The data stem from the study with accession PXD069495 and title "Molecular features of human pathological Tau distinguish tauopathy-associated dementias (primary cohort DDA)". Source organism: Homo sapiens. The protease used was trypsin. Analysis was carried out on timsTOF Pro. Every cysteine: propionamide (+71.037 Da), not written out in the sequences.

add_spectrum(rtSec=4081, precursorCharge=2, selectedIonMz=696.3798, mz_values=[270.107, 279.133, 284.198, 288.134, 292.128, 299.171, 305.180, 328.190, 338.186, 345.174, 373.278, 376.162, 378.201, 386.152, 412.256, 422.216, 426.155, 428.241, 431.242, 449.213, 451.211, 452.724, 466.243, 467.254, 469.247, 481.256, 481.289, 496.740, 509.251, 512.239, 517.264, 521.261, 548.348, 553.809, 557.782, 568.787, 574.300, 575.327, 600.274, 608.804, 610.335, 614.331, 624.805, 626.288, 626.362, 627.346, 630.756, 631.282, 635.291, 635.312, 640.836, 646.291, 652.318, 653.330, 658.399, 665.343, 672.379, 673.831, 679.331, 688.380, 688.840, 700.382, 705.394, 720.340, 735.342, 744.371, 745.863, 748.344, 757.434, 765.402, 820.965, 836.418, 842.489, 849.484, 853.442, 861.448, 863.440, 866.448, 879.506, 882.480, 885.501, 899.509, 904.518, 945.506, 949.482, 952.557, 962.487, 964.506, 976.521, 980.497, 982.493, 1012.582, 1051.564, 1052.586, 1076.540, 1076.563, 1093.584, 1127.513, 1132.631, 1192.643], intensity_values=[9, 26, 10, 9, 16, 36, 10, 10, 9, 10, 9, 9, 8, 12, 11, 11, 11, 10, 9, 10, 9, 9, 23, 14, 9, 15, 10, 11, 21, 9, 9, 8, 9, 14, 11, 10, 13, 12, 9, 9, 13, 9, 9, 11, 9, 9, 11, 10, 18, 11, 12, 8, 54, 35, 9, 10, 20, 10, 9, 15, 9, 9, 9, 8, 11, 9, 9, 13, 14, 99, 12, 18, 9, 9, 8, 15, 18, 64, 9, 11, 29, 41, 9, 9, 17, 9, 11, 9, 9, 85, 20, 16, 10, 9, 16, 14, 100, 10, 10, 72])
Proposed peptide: AQVLNTLWQYR
Reliability: 0.99
Elemental formula: C64H98N18O17
Error: +6.7 ppm
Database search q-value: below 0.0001
Source protein: Plakophilin-4 (PKP4, Q99569)
Precursor neutral mass: 1390.745 Da
Cleavage: one end was not made by the enzyme
Stretches of unproven order: A1-Q2, Y10-R11
Peaks accounted for: y2 338.186; y3 466.243; y4 652.318; y5 765.402; y6 866.448; y7 980.497; y8 1093.584; y9 1192.643; b3 299.171; b4 412.256; b6 627.346; y3-17 449.213; y4-17 635.291; y7-18 962.487; y8-17 1076.563